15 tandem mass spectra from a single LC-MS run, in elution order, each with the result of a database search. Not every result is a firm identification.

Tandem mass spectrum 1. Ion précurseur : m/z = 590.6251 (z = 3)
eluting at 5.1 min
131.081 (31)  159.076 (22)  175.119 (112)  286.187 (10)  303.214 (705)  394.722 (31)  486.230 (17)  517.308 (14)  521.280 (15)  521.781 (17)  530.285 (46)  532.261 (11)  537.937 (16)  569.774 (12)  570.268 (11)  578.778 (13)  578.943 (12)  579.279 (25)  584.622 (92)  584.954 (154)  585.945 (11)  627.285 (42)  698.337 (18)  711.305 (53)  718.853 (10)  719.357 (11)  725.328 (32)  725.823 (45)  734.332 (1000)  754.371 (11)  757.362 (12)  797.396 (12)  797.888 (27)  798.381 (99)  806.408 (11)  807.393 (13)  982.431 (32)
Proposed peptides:
1. SASAAAHDRDRDVDKR - probable
Fragment annotation:
b14++ 734.332
y2 303.214
precursor-NH3+++ 584.954
y1 175.119
b15++ 798.381
precursor-H2O+++ 584.622
b8 711.305
y8++ 530.285
b14-NH3++ 725.823
b12++ 627.285
b14-H2O++ 725.328
b10 982.431
y6++ 394.722
a2 131.081
y14-NH3++ 797.888
b2 159.076
internal-DRDV 486.230
y8-H2O++ 13C 521.781
y14+++ 537.937
y8-H2O++ 521.280
y4 517.308
y14-H2O++ 797.396
b11++ 569.774
y13-NH3++ 754.371
y12-NH3++ 13C 719.357
y14++ 806.408
y12-NH3++ 718.853
y2-NH3 286.187

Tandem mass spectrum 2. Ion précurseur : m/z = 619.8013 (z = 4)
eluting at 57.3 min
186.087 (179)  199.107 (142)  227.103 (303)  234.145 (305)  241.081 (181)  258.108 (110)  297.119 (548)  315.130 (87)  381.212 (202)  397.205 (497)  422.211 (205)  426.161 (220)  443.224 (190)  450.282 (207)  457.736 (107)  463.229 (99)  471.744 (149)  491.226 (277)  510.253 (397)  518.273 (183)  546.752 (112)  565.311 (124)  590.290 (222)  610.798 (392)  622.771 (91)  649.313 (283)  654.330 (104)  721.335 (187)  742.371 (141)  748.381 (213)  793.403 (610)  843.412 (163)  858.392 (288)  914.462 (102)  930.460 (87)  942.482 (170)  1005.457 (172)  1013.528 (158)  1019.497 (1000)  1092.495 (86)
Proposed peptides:
1. EGQEATC(+57.02)SRPQIVPEPMDFRK picked at isotope +1 - probable
Fragment annotation:
y8 1019.497
y6 793.403
b3-H2O 297.119
y6++ 397.205
y8++ 510.253
internal-PE 227.103
b4-H2O 426.161
y3 450.282
internal-GQ 186.087
internal-PE-CO 199.107
y4 565.311
internal-QE 258.108
y16+++ 654.330
b11++ 622.771
b3 315.130
y15++ 930.460

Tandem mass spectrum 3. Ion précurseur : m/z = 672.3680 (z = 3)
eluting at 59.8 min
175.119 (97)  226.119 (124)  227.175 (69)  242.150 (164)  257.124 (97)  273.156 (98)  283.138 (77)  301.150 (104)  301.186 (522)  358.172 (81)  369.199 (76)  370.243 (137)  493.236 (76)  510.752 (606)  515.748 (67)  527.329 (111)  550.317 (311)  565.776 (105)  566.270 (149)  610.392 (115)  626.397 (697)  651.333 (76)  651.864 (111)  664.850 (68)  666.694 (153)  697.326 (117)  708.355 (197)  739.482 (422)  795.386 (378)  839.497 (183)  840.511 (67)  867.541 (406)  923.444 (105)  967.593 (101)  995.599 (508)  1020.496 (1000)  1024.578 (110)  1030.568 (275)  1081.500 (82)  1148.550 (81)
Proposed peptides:
1. (+43.01)-RITLVLQQPQSGGPQGHR - confident
Fragment annotation:
y10 1020.496
b5 626.397
y10++ 510.752
b8 995.599
b6 739.482
b7 867.541
y8 795.386
y7 708.355
internal-LQ 242.150
precursor-NH3+++ 666.694
y11-NH3++ 566.270
b6++ 370.243
internal-QP 226.119
b4 527.329
y9 923.444
y11-H2O++ 565.776
internal-QQ 257.124
y1 175.119
y11 1148.550
internal-GPQ 283.138
y3 369.199
y6 651.333

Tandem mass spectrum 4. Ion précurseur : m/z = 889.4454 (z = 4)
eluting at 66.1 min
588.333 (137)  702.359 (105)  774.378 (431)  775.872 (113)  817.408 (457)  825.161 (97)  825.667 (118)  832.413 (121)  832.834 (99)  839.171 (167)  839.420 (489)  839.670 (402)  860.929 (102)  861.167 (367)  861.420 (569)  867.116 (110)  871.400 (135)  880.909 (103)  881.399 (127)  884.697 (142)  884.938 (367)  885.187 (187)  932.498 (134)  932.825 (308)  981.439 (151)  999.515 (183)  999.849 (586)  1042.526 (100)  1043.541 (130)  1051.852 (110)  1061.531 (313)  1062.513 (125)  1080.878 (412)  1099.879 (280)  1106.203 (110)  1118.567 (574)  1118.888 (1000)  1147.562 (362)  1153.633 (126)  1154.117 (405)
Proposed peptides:
1. LSGGGGESDGFFHPEGQPQRLPQPPEVGPQPARK picked at isotope +1 - possible
Fragment annotation:
y27+++ 13C 999.849
y32+++ 1118.567
y32++++ 13C 839.420
y32++++ 13C2 839.670
precursor-NH3++++ 884.938
y33+++ 1147.562
y29+++ 1061.531
precursor-NH3++++ 13C 885.187
y27+++ 999.515
y32++++ 839.171
precursor-H2O++++ 884.697
y11++ 588.333
y21++ 1153.633
y33++++ 860.929
y28+++ 1042.526

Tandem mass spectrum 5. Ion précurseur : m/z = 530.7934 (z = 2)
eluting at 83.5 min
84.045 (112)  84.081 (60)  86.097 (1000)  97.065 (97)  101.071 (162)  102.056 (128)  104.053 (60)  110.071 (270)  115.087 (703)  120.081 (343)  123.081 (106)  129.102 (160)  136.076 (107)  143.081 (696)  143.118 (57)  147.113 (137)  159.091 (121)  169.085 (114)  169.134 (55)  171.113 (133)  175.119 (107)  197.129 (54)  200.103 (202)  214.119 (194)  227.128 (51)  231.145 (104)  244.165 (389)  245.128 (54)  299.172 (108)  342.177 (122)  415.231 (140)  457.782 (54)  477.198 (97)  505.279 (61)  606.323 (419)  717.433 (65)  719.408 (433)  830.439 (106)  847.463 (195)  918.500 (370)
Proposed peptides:
1. (+43.01)-VAQLTNFPK - confident
Fragment annotation:
Imm-L/I 86.097
a1 115.087
b1 143.081
y6 719.408
y5 606.323
y2 244.165
y8 918.500
Imm-F 120.081
internal-AQ 200.103
y7 847.463
b2 214.119
Imm-Q 101.071
y1-H2O 129.102
y7-H2O++ 415.231
y1 147.113
b3 342.177
Imm-Q-NH3 84.045
y7-NH3 830.439
y4 505.279
Imm-K-NH3 84.081
internal-FP 245.128

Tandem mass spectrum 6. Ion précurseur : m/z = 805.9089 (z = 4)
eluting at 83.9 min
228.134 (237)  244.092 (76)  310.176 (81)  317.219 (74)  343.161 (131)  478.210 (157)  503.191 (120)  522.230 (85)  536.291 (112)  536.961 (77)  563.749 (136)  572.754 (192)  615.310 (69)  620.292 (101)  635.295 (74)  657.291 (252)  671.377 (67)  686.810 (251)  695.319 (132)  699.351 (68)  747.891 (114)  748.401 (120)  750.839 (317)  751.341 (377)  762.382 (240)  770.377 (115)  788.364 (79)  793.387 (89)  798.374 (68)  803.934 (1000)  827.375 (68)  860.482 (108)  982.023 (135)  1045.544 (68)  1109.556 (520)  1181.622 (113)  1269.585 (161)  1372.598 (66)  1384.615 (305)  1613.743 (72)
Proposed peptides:
1. GERHFAESETLDQLPLTNPEHFGTPVIGK picked at isotope +1 - probable
Fragment annotation:
y15++ 803.934
b13++ 13C 751.341
b13++ 750.839
b12++ 686.810
b10++ 572.754
b10-H2O++ 563.749
y18++ 982.023
y11 1181.622
y15+++ 536.291
y16++ 860.482
b11-H2O++ 620.292
b9++ 522.230
internal-DQ 244.092
y3 317.219
b14 1613.743
b14-H2O++ 798.374
b7 827.375
b12 1372.598

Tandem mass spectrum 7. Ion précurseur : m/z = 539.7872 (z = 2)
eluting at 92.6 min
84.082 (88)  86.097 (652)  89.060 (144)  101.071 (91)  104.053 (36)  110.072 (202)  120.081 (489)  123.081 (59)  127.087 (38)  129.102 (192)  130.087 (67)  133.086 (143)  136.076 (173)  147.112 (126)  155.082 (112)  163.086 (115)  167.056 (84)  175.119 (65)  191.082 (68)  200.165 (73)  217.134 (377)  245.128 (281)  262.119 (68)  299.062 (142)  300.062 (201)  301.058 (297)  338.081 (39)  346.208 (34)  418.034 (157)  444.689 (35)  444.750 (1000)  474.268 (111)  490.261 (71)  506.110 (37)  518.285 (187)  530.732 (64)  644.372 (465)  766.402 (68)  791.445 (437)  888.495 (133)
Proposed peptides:
1. (+43.01)-FPFGIQQAK - confident
Fragment annotation:
y8++ 444.750
Imm-L/I 86.097
Imm-F 120.081
y6 644.372
y7 791.445
internal-PF-CO 217.134
internal-PF 245.128
y1-H2O 129.102
y8 888.495
y1 147.112
a1 163.086
y4 474.268
Imm-Q 101.071
Imm-K-NH3 84.082
b1 191.082
y1-NH3 130.087
y3 346.208

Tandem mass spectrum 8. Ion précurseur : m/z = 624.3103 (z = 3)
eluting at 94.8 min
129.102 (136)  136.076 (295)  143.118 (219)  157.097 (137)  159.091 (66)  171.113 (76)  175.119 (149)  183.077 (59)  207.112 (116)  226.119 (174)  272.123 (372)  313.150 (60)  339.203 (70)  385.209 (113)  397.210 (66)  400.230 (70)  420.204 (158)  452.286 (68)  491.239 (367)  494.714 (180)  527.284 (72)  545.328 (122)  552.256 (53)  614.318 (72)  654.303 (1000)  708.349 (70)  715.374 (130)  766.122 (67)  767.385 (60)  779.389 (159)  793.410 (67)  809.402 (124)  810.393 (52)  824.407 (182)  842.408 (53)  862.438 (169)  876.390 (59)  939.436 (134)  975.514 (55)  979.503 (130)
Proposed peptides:
1. GLPQSTISFDGIYANMR picked at isotope +1 - probable
Fragment annotation:
y5 654.303
y4 491.239
Imm-Y 136.076
a2 143.118
y7 824.407
internal-PQ 226.119
y3 420.204
y1 175.119
y8 939.436
b2 171.113
internal-PQSTIS 614.318
internal-PQSTI 527.284
internal-LPQ 339.203
y6 767.385
internal-PQS 313.150

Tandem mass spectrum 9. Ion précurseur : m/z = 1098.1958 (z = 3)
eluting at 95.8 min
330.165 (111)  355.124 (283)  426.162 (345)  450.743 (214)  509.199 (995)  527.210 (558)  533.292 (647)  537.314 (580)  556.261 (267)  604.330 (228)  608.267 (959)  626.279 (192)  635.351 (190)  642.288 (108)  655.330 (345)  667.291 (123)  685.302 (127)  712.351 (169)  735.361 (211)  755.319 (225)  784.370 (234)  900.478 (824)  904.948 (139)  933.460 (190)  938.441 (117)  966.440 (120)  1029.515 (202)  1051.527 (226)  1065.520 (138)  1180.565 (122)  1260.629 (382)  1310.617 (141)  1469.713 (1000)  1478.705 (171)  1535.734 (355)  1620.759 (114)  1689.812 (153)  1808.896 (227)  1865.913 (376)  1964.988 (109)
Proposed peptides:
1. Q(+0.98)QDATVEPETEVVGPELPDDLEPQAAPTSTK - likely
2. QQDATVEPETEVVGPELPDDLEPQAAPTSTK picked at isotope +1 - unlikely
Fragment annotation for the leading candidate:
y14 1469.713
y9 900.478
y5 533.292
b5-H2O 527.210
y24++ 1260.629
y18 1865.913
b4-H2O 426.162
internal-PETEVV 655.330
b3-H2O 355.124
internal-PETEV 556.261
y6 604.330
y17 1808.896
b7-H2O 755.319
y9++ 450.743
y14++ 735.361
y10 1029.515
b6-H2O 626.279
y18++ 933.460
y17++ 904.948
internal-PELPDD 667.291
internal-TVE 330.165
y19 1964.988

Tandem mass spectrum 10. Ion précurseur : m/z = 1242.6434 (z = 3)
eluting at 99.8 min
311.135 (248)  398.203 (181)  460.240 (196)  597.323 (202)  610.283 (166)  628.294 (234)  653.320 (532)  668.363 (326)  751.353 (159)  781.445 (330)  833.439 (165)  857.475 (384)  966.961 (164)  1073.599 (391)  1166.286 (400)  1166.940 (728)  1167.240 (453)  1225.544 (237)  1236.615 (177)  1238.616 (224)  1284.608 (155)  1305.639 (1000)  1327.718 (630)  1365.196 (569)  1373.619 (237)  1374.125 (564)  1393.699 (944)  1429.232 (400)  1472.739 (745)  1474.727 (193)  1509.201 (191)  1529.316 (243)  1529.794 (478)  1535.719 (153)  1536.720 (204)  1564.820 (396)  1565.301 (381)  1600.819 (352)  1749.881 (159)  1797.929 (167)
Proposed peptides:
1. DLPSLAALSAGPGVGLC(+57.02)EEHGSPAAPQHLLGPGPVAGPK picked at isotope +1 - possible
Fragment annotation:
y29++ 1393.699
y31++ 1472.739
y28++ 1365.196
y30++ 1429.232
y33++ 1564.820
b8 781.445
b7 668.363
y25++ 1238.616
b6 597.323
precursor-NH3+++ 1236.615

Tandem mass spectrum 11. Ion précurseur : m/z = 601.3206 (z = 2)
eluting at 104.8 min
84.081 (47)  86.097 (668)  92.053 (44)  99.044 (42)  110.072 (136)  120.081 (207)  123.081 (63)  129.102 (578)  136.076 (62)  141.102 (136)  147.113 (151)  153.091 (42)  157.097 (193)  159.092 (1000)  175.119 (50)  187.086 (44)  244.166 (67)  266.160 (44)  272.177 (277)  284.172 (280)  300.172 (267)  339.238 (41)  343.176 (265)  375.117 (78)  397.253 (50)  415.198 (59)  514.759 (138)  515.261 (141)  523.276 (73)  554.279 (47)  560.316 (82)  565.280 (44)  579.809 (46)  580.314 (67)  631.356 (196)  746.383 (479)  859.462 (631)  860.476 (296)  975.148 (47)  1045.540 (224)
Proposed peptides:
1. (+43.01)-LWLDAYLHK - confident
Fragment annotation:
Imm-W 159.092
Imm-L/I 86.097
y7 859.462
a1 129.102
y6 746.383
y2 284.172
internal-WL-CO 272.177
internal-WL 300.172
b2 343.176
y8 1045.540
y5 631.356
b1 157.097
y1 147.113
y8-NH3++ 13C 515.261
y8-NH3++ 514.759
Imm-H 110.072
y4 560.316
y8++ 523.276
Imm-Y 136.076
internal-WLD 415.198
y3 397.253
Imm-K-NH3 84.081
y2-H2O 266.160

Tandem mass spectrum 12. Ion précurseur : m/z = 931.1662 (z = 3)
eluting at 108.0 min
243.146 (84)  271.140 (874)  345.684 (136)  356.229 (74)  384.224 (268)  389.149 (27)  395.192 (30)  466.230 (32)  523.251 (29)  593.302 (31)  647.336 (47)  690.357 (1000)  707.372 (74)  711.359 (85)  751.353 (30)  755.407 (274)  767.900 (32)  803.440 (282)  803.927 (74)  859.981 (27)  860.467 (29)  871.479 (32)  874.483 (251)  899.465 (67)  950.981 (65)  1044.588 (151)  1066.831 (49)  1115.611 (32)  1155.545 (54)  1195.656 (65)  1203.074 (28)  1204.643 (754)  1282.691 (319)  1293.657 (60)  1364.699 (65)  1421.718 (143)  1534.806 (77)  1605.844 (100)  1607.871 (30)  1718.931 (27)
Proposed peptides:
1. (+43.01)-NLLPAYRPNLSPPAEAGLALPPTGYR - probable
Fragment annotation:
y6 690.357
b2 271.140
y23++ 1204.643
b11 1282.691
y7 803.440
y15++ 755.407
b3 384.224
y8 874.483
y10 1044.588
y6++ 345.684
a2 243.146
a3 356.229
b10 1195.656
b7 871.479
internal-PPAEA 466.230
y11 1115.611
y5 593.302
internal-PPAE 395.192
internal-PPAEAG 523.251

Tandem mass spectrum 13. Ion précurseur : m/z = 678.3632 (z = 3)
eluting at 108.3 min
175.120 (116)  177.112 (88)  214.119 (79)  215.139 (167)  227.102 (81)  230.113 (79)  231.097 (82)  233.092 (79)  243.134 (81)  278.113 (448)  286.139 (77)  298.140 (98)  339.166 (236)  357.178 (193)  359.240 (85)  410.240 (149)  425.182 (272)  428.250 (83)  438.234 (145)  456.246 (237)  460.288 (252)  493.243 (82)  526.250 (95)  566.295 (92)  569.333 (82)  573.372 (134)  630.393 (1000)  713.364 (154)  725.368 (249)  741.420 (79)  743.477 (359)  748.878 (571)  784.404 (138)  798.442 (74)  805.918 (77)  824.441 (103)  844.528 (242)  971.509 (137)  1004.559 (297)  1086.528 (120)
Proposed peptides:
1. ELNVITETQC(+57.02)TLGLTALR picked at isotope +1 - probable
Fragment annotation:
y6 630.393
y7 743.477
y9 1004.559
y4 460.288
y8 844.528
b4 456.246
b3-H2O 339.166
b3 357.178
a2 215.139
b4-H2O 438.234
y5 573.372
y1 175.120
y3 359.240
a4 428.250
internal-TE 231.097
b5 569.333
b2 243.134
internal-NV 214.119
internal-TQ 230.113

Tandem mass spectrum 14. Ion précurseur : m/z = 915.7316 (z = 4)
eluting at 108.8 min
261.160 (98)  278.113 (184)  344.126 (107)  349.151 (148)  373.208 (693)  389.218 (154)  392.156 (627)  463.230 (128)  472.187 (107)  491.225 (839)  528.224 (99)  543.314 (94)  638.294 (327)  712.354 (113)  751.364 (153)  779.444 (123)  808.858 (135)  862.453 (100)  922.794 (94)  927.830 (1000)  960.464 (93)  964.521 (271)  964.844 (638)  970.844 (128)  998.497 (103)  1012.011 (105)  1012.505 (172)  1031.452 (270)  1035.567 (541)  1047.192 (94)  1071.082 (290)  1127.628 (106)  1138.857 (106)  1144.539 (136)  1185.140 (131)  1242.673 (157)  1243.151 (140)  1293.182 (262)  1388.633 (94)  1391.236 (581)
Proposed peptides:
1. (+43.01)-YANVFLQPVTDDIAPGYHSIVQRPMDLSTIKK - probable
Fragment annotation:
y25+++ 927.830
b4 491.225
b3 392.156
y25++ 1391.236
y18++ 1035.567
b5 638.294
y19++ 1071.082
y23++ 1293.182
b2 278.113
internal-FLQ 389.218
y21++ 1185.140
a4 463.230
internal-PMD 344.126
y20++ 1127.628
y23+++ 862.453
internal-FL 261.160
b12-H2O 1388.633

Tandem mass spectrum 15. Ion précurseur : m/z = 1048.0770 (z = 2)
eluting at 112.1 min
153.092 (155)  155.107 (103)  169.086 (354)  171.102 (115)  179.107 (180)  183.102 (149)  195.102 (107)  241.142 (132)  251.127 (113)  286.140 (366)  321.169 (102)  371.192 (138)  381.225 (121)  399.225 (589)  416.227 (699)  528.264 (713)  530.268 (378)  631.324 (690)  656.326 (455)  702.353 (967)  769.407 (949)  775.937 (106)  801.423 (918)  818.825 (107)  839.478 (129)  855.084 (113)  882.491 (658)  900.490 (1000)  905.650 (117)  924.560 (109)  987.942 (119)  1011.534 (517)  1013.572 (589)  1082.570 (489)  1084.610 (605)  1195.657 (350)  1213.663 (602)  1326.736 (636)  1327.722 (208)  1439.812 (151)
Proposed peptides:
1. (+43.01)-EILEQLLEAIVVATNPSGR - confident
Fragment annotation:
y9 900.490
y7 702.353
b6 769.407
y8 801.423
b4 528.264
y4 416.227
y6 631.324
b7 882.491
y13 1326.736
y11 1084.610
y12 1213.663
b3 399.225
y10 1013.572
b8 1011.534
b9 1082.570
b5 656.326
y5 530.268
b2 286.140
b10 1195.657
y14 1439.812
internal-LEQ 371.192
y15-NH3++ 775.937

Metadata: The sample was sourced from Homo sapiens. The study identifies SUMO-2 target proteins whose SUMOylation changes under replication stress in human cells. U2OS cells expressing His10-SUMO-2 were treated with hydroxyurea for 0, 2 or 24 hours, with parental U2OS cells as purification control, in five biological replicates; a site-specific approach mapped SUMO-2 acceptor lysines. Sample conditions: strain: U2OS; treatment: hydroxyurea; time: 2 h; extract: His10-SUMO-2 conjugate purification (denaturing). Digestion enzyme: trypsin. The peptide ions were fragmented by HCD.